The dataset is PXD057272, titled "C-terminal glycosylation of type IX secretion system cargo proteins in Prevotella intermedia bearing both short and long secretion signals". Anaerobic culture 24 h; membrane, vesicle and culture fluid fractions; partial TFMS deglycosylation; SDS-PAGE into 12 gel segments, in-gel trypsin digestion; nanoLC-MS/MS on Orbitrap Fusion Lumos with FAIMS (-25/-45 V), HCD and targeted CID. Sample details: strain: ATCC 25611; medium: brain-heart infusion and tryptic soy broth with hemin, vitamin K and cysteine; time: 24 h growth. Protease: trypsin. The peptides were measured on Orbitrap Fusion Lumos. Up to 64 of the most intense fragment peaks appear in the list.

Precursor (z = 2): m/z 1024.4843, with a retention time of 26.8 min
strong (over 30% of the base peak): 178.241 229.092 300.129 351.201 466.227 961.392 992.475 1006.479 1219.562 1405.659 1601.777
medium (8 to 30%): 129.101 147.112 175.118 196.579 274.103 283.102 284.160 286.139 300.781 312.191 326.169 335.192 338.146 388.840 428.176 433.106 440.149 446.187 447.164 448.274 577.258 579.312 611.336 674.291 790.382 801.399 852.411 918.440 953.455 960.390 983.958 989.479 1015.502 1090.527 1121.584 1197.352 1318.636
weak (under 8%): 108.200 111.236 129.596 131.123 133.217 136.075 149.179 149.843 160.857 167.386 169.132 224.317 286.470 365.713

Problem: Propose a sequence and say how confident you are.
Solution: NNAM[Oxidation]PVSVETAQHTTIM[Dioxidation]R (highly likely)

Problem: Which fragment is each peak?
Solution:
y1 175.118
b2 229.092
b3-NH3 283.102
internal PVS 284.160
b3 300.129
y2 338.146
b4 447.164
y6 790.382
y14 2+ 801.399
y7 918.440
y8 989.479
parent-CH4SO 2+ 992.475
y9 1090.527
y10 1219.562
y11 1318.636
y12 1405.659
y14 1601.777